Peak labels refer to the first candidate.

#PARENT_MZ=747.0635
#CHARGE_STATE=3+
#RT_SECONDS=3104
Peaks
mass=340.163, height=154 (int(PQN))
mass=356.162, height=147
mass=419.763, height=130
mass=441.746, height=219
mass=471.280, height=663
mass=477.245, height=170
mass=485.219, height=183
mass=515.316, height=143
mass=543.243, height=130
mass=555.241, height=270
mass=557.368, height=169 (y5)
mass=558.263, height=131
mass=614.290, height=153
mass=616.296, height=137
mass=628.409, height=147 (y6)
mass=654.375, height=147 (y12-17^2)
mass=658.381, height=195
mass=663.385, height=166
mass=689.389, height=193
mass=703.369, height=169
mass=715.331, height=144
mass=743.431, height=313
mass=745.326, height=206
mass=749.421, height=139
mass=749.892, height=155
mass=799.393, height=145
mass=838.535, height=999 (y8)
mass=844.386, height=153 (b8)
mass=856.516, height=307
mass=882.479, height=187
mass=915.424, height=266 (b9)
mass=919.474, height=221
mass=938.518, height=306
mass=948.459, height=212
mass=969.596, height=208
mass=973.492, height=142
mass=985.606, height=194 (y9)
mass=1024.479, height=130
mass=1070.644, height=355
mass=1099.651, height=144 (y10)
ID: VAGMEDLQAPQNFPLAPLSIK (0.90)
Formula: C101H163N25O30S; Monoisotopic mass: 2238.1718 Da; Precursor error: -1.4 ppm; Backbone bonds with an ion: 7 of 20; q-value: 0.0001; Neutral mass: 2238.169 Da

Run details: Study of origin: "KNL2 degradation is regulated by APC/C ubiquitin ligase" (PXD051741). Species of origin: Arabidopsis thaliana. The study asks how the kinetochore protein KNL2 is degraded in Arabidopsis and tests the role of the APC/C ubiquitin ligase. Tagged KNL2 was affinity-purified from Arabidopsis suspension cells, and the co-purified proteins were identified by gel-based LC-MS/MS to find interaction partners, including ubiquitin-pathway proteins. Sample details: extract: IgG bead affinity purification, in-gel tryptic digest. The proteins were cleaved with trypsin. Spectrometer: maXis.